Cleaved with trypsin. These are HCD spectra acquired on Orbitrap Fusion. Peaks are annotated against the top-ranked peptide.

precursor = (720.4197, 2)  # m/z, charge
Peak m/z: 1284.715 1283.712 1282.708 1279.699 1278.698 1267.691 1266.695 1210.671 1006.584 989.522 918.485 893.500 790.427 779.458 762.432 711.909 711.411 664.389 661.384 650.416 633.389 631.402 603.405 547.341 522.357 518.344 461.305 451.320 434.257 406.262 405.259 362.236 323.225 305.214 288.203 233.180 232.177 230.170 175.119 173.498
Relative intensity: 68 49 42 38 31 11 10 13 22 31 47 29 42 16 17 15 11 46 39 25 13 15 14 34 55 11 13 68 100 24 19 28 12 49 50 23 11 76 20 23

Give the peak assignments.
305.21 (intact tag); 406.26 (a1); 434.26 (b1); 451.32 (y1); 522.36 (y2); 547.34 (b2); 633.39 (a3); 650.42 (y3); 661.38 (b3); 711.41 (precursor-H2O^2+); 711.91 (precursor-NH3^2+); 762.43 (y4-NH3); 779.46 (y4); 790.43 (b4); 893.50 (y5); 918.49 (b5); 989.52 (b6); 1006.58 (y6)

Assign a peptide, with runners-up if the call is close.
1) (tmtpro)-ELNEQAK(tmtpro) | high

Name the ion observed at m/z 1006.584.
Assignment for m/z 1006.584: y6, i.e. the last 6 residues (LNEQAK), charge 1+.

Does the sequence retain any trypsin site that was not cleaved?
No, none.

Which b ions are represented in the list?
b1, b2, b3, b4, b5 and b6.

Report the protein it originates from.
Bridge-like lipid transfer protein family member 1 (Bltp1, F1LVK0), residues 3595 to 3601 (not unique: other genes encoding it, 1).